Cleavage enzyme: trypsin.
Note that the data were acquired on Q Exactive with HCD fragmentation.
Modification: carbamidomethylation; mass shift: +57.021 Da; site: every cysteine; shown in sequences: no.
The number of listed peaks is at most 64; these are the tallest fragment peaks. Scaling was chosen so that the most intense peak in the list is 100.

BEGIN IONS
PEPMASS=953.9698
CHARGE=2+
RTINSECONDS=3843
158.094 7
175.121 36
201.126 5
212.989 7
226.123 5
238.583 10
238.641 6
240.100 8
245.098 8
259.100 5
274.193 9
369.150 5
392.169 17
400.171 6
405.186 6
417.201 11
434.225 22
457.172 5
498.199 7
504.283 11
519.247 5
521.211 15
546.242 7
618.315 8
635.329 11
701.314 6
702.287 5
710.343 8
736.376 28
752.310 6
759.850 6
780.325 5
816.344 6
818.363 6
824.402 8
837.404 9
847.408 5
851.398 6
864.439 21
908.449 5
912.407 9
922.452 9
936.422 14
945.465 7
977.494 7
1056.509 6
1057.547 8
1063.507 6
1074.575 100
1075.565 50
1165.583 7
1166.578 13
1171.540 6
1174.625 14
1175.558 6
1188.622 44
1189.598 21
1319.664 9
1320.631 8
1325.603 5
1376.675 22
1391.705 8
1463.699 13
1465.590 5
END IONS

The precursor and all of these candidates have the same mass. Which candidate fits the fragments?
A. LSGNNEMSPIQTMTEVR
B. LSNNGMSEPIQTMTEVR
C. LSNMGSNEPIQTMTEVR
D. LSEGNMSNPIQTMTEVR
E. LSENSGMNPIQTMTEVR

Choose E, LSENSGMNPIQTMTEVR.

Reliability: almost certain
Ion assignments:
ion	m/z
y(1)	175.121
y(2)	274.193
y(4)	504.283
y(5)	635.329
y(6)	736.376
y(7)	864.439
y(9)	1074.575
y(10)	1188.622
y(11)	1319.664
y(12)	1376.675
y(13)	1463.699
b(2)	201.126
b(11)	1171.540
y(1)-NH3	158.094
y(7)-NH3	847.408
y(9)-NH3	1057.547
b(7)-NH3	702.287
b(9)-H2O	912.407
p-NH3++	945.465
int(GMNP)	400.171